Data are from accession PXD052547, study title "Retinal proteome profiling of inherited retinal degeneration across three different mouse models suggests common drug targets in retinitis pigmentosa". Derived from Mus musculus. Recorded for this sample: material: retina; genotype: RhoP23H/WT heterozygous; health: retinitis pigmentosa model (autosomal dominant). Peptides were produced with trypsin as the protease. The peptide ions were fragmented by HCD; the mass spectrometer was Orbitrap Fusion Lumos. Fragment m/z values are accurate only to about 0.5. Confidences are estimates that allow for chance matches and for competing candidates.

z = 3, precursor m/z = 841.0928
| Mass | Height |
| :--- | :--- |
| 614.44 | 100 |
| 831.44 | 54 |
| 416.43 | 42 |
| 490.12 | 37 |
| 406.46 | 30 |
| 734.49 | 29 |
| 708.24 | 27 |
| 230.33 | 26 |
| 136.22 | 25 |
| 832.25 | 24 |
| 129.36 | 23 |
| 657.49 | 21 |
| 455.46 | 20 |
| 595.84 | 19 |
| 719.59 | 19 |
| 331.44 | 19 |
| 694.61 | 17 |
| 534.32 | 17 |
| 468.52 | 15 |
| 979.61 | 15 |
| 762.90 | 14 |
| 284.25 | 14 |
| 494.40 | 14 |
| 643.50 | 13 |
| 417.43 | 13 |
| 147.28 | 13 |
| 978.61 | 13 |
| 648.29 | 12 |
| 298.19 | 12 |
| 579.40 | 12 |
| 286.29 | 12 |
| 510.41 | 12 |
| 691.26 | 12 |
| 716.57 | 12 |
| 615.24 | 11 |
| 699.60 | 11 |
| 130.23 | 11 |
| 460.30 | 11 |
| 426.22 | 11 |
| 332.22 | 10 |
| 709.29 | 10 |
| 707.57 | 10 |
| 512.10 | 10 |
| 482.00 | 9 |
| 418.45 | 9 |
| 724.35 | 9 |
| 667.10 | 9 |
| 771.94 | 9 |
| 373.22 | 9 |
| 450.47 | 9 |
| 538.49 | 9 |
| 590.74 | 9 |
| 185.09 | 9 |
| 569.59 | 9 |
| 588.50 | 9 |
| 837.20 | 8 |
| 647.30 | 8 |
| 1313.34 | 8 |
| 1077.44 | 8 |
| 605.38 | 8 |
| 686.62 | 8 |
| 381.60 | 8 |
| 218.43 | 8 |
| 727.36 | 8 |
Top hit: KTPQGPPEIYSDTQFPSLQSTAK isolated at M+1
Confidence: very likely
Calculated mass: 2519.2544 Da
Organism: Mus musculus
Precursor neutral mass: 2520.257 Da (M+1 peak)
Order not shown by the fragments: K1-T2, P3-Q4, G5-D12, S20-T21
Fragment matches: 831.44 y8, 416.43 y8++, 490.12 y9++, 406.46 y4, 734.49 y7, 708.24 b13++, 230.33 b2, 136.22 immonium Y, 832.25 y8 isotope, 657.49 b12++, 455.46 b4, 534.32 y5, 494.40 b5-H2O, 147.28 y1, 978.61 y9, 716.57 y7-H2O, 771.94 b14++, 647.30 y6, 218.43 y2